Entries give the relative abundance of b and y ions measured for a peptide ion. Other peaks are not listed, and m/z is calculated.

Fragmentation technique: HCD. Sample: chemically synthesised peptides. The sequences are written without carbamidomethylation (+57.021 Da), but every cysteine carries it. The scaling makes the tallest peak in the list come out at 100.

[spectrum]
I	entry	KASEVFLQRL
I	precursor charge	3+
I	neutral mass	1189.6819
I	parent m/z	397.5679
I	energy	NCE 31
|| ProductMz || Relative intensity (%) || Annotation ||
|| 416.26 || 100 || y3 ||
|| 529.35 || 95 || y4 ||
|| 132.10 || 44 || y1 ||
|| 676.41 || 43 || y5 ||
|| 515.28 || 34 || b5 ||
|| 662.35 || 24 || b6 ||
|| 416.21 || 14 || b4 ||
|| 331.68 || 9 || b6++ ||

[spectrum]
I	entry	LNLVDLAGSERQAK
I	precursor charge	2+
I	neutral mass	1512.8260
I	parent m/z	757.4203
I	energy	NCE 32
|| ProductMz || Relative intensity (%) || Annotation ||
|| 228.13 || 100 || b2 ||
|| 1074.55 || 87 || y10 ||
|| 846.44 || 63 || y8 ||
|| 341.22 || 62 || b3 ||
|| 775.41 || 60 || y7 ||
|| 959.53 || 42 || y9 ||
|| 1173.62 || 33 || y11 ||
|| 643.86 || 21 || y12++ ||
|| 587.31 || 13 || y11++ ||
|| 555.31 || 11 || b5 ||
|| 1286.71 || 10 || y12 ||
|| 700.88 || 10 || y13++ ||
|| 718.38 || 10 || y6 ||
|| 502.31 || 8 || y4 ||
|| 537.78 || 7 || y10++ ||
|| 147.11 || 6 || y1 ||
|| 440.29 || 6 || b4 ||
|| 480.27 || 6 || y9++ ||
|| 631.35 || 4 || y5 ||
|| 218.15 || 3 || y2 ||
|| 1367.73 || 3 || b13 ||
|| 668.40 || 3 || b6 ||
|| 1296.69 || 2 || b12 ||
|| 1168.63 || 2 || b11 ||
|| 346.21 || 2 || y3 ||
|| 739.43 || 2 || b7 ||
|| 1400.75 || 1 || y13 ||
|| 684.37 || 1 || b13++ ||
|| 648.85 || 1 || b12++ ||
|| 423.73 || 1 || y8++ ||

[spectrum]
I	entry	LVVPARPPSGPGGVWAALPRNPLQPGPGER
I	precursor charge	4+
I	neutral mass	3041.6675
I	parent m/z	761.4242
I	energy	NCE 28
|| ProductMz || Relative intensity (%) || Annotation ||
|| 911.16 || 100 || y27+++ ||
|| 213.16 || 47 || b2 ||
|| 944.18 || 33 || y28+++ ||
|| 879.97 || 10 || y16++ ||
|| 786.93 || 8 || y15++ ||
|| 659.35 || 8 || y12++ ||
|| 751.42 || 8 || y14++ ||
|| 612.31 || 7 || y6 ||
|| 312.23 || 5 || b3 ||
|| 1204.14 || 4 || y24++ ||
|| 878.81 || 3 || y26+++ ||
|| 803.09 || 2 || y24+++ ||
|| 715.90 || 2 || y13++ ||
|| 977.20 || 2 || y29+++ ||
|| 175.12 || 2 || y1 ||
|| 306.66 || 1 || y6++ ||
|| 986.53 || 1 || y19++ ||
|| 740.37 || 1 || y7 ||
|| 950.51 || 1 || y9 ||
|| 929.51 || 1 || y17++ ||
|| 1284.74 || 1 || b14 ||
|| 1064.55 || 1 || y10 ||
|| 458.24 || 1 || y4 ||
|| 636.42 || 1 || b6 ||
|| 515.26 || 1 || y5 ||
|| 1035.06 || 1 || y20++ ||
|| 855.13 || 1 || y25+++ ||
|| 771.43 || 1 || b16++ ||
|| 690.37 || 1 || y20+++ ||
|| 917.56 || 1 || b9 ||
|| 958.02 || 1 || y18++ ||

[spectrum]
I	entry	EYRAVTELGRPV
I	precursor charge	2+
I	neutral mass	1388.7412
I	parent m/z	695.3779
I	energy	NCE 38
|| ProductMz || Relative intensity (%) || Annotation ||
|| 630.86 || 100 || y11++ ||
|| 215.14 || 85 || y2 ||
|| 588.31 || 66 || b10++ ||
|| 771.44 || 43 || y7 ||
|| 941.54 || 42 || y9 ||
|| 849.41 || 35 || b7 ||
|| 541.35 || 32 || y5 ||
|| 870.50 || 20 || y8 ||
|| 449.21 || 18 || b3 ||
|| 636.84 || 17 || b11++ ||
|| 1019.52 || 15 || b9 ||
|| 670.39 || 14 || y6 ||
|| 428.26 || 12 || y4 ||
|| 720.37 || 11 || b6 ||
|| 962.49 || 10 || b8 ||
|| 549.32 || 9 || y10++ ||
|| 619.32 || 8 || b5 ||
|| 520.25 || 5 || b4 ||
|| 293.11 || 3 || b2 ||
|| 371.24 || 3 || y3 ||
|| 118.09 || 1 || y1 ||

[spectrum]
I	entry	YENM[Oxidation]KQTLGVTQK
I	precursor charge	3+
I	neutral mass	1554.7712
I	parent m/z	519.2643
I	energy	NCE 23
|| ProductMz || Relative intensity (%) || Annotation ||
|| 532.31 || 100 || y5 ||
|| 632.34 || 77 || y11++ ||
|| 456.20 || 32 || b7++ ||
|| 512.74 || 29 || b8++ ||
|| 293.11 || 28 || b2 ||
|| 645.39 || 24 || y6 ||
|| 696.86 || 22 || y12++ ||
|| 746.44 || 14 || y7 ||
|| 376.22 || 10 || y3 ||
|| 405.68 || 9 || b6++ ||
|| 475.29 || 7 || y4 ||
|| 911.39 || 7 || b7 ||
|| 323.20 || 7 || y6++ ||
|| 682.29 || 5 || b5 ||
|| 575.32 || 5 || y10++ ||
|| 554.19 || 5 || b4 ||
|| 541.25 || 5 || b9++ ||
|| 501.80 || 4 || y9++ ||
|| 147.11 || 4 || y1 ||
|| 810.35 || 3 || b6 ||
|| 590.79 || 3 || b10++ ||
|| 373.72 || 3 || y7++ ||
|| 275.17 || 2 || y2 ||
|| 407.16 || 2 || b3 ||
|| 641.31 || 2 || b11++ ||
|| 341.65 || 2 || b5++ ||
|| 874.50 || 1 || y8 ||
|| 705.34 || 1 || b12++ ||
|| 437.75 || 1 || y8++ ||
|| 266.66 || 1 || y5++ ||
|| 1002.59 || 1 || y9 ||
|| 1081.50 || 1 || b9 ||
|| 1024.48 || 1 || b8 ||
|| 238.15 || 1 || y4++ ||

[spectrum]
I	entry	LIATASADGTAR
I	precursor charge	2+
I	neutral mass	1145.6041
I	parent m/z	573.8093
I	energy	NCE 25
|| ProductMz || Relative intensity (%) || Annotation ||
|| 920.44 || 100 || y10 ||
|| 227.18 || 53 || b2 ||
|| 677.32 || 41 || y7 ||
|| 849.41 || 35 || y9 ||
|| 748.36 || 31 || y8 ||
|| 298.21 || 16 || b3 ||
|| 590.29 || 12 || y6 ||
|| 519.25 || 9 || y5 ||
|| 404.23 || 9 || y4 ||
|| 460.73 || 8 || y10++ ||
|| 399.26 || 7 || b4 ||
|| 470.30 || 5 || b5 ||
|| 517.27 || 3 || y11++ ||
|| 425.21 || 2 || y9++ ||
|| 1033.53 || 2 || y11 ||
|| 374.68 || 1 || y8++ ||
|| 557.33 || 1 || b6 ||
|| 175.12 || 1 || y1 ||
|| 246.16 || 1 || y2 ||
|| 347.20 || 1 || y3 ||
|| 743.39 || 1 || b8 ||
|| 628.37 || 1 || b7 ||
|| 339.16 || 1 || y7++ ||
|| 800.41 || 1 || b9 ||

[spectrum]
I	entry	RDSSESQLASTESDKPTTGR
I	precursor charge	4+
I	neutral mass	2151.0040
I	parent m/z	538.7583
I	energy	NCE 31
|| ProductMz || Relative intensity (%) || Annotation ||
|| 625.30 || 100 || y12++ ||
|| 589.79 || 74 || y11++ ||
|| 790.33 || 63 || b7 ||
|| 681.85 || 54 || y13++ ||
|| 575.24 || 49 || b5 ||
|| 531.29 || 36 || y5 ||
|| 546.27 || 26 || y10++ ||
|| 861.44 || 20 || y8 ||
|| 662.27 || 17 || b6 ||
|| 446.20 || 15 || b4 ||
|| 659.38 || 14 || y6 ||
|| 495.75 || 13 || y9++ ||
|| 431.22 || 13 || y8++ ||
|| 903.42 || 8 || b8 ||
|| 175.12 || 8 || y1 ||
|| 990.49 || 7 || y9 ||
|| 331.64 || 6 || b6++ ||
|| 452.21 || 6 || b8++ ||
|| 774.41 || 5 || y7 ||
|| 607.28 || 5 || b17+++ ||
|| 288.12 || 3 || b5++ ||
|| 395.67 || 3 || b7++ ||
|| 266.15 || 3 || y5++ ||
|| 1091.53 || 3 || y10 ||
|| 745.88 || 3 || y14++ ||
|| 333.19 || 3 || y3 ||

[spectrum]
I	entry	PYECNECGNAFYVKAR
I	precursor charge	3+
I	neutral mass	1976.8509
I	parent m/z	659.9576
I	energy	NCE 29
|| ProductMz || Relative intensity (%) || Annotation ||
|| 636.38 || 100 || y5 ||
|| 783.45 || 68 || y6 ||
|| 859.37 || 53 || y14++ ||
|| 473.32 || 51 || y4 ||
|| 374.25 || 39 || y3 ||
|| 794.85 || 38 || y13++ ||
|| 940.91 || 36 || y15++ ||
|| 261.12 || 33 || b2 ||
|| 854.49 || 29 || y7 ||
|| 793.28 || 27 || b6 ||
|| 392.23 || 25 || y6++ ||
|| 390.17 || 22 || b3 ||
|| 1025.55 || 22 || y9 ||
|| 246.16 || 21 || y2 ||
|| 593.30 || 18 || y10++ ||
|| 318.70 || 17 || y5++ ||
|| 550.20 || 15 || b4 ||
|| 714.84 || 15 || y12++ ||
|| 175.12 || 15 || y1 ||
|| 1195.41 || 14 || b10 ||
|| 1185.58 || 14 || y10 ||
|| 664.24 || 13 || b5 ||
|| 427.75 || 12 || y7++ ||
|| 968.53 || 11 || y8 ||
|| 1124.38 || 10 || b9 ||
|| 513.28 || 10 || y9++ ||
|| 953.31 || 8 || b7 ||
|| 1010.33 || 7 || b8 ||
|| 657.82 || 6 || y11++ ||
|| 484.77 || 5 || y8++ ||
|| 1314.63 || 3 || y11 ||
|| 237.16 || 3 || y4++ ||
|| 1428.67 || 3 || y12 ||
|| 1342.48 || 3 || b11 ||
|| 187.63 || 1 || y3++ ||
|| 1505.55 || 1 || b12 ||